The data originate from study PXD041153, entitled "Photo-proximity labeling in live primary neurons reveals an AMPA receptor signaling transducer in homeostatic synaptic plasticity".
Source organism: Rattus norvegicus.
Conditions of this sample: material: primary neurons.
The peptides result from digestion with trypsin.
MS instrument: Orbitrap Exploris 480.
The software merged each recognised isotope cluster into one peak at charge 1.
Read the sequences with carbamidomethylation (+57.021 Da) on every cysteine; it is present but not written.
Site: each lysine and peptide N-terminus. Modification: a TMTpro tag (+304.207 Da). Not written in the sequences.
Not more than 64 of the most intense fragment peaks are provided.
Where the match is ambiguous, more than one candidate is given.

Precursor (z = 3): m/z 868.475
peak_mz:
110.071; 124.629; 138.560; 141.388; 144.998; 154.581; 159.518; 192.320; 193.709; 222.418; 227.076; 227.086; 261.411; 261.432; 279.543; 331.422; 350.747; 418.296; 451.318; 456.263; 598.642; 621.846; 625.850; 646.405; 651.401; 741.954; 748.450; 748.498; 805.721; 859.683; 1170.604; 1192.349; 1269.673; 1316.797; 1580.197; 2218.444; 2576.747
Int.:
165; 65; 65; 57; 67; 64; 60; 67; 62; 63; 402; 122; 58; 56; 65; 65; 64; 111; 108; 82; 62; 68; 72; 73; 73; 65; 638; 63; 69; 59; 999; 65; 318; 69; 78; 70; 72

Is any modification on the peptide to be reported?
No reportable modification.

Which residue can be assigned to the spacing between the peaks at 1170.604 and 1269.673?
A difference of 99.069 is observed; it matches valine (V), residue mass 99.068.

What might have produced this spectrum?
LVEQHGSDVWWTLPAEK
Reliability: almost certain

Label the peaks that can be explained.
110.071: immonium H | 418.296: b1 | 451.318: y1 | 456.263: b5^2+ | 646.405: b3 | 651.401: y3 | 748.450: y4 | 1170.604: b8 | 1269.673: b9

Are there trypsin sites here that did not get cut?
No missed cleavages.

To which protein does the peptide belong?
Isoleucine--tRNA ligase, mitochondrial (Iars2, A0A0G2K261), residues 556 to 572.

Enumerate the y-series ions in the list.
y1, y3 and y4.